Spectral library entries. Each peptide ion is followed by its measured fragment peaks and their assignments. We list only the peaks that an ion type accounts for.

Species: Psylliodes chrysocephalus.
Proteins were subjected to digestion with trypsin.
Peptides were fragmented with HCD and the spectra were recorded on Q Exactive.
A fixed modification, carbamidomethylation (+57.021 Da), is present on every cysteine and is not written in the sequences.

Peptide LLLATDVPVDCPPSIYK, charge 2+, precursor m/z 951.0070
136.076 : 102 [Y immonium]
147.113 : 56 [y_1]
185.129 : 67 [LA internal]
199.180 : 173 [a_2]
201.123 : 37 [SI internal]
227.175 : 394 [b_2]
286.176 : 38 [LAT internal]
288.119 : 47 [ATD internal]
298.213 : 62 [LLA internal]
310.176 : 53 [y_2]
340.259 : 177 [b_3]
387.186 : 52 [ATDV internal]
399.262 : 37 [LLAT internal]
401.202 : 104 [LATD internal]
411.297 : 75 [b_4]
588.292 : 87 [y_10 2+]
609.363 : 54 [b_6-H2O]
627.371 : 108 [b_6]
704.397 : 309 [y_6]
708.430 : 65 [b_7-H2O]
726.444 : 49 [b_7]
864.429 : 221 [y_7]
979.457 : 74 [y_8]
1175.577 : 1000 [y_10]
1274.643 : 129 [y_11]
1389.675 : 120 [y_12]
1490.722 : 148 [y_13]
1561.760 : 75 [y_14]
Probability: 99%

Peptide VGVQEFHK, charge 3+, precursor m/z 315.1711
72.081 : 1000 [V immonium]
84.045 : 62 [E-H2O immonium]
84.081 : 162 [K-NH3 immonium]
101.071 : 83 [Q immonium]
110.072 : 164 [H immonium]
120.081 : 711 [F immonium]
129.102 : 825 [a_2]
130.086 : 35 [y_1-NH3]
147.113 : 112 [y_1]
157.097 : 203 [b_2]
216.123 : 18 [y_3 2+]
266.160 : 34 [y_2-H2O]
284.170 : 72 [y_2]
285.131 : 20 [FH internal]
335.668 : 58 [y_5-H2O 2+]
336.161 : 220 [y_5-NH3 2+]
344.674 : 84 [y_5 2+]
394.206 : 79 [y_6 2+]
414.200 : 17 [y_7-NH3 2+]
422.719 : 257 [y_7 2+]
431.238 : 33 [y_3]
560.280 : 65 [y_4]
670.329 : 23 [y_5-H2O]
671.316 : 110 [y_5-NH3]
688.340 : 121 [y_5]
Probability: 99%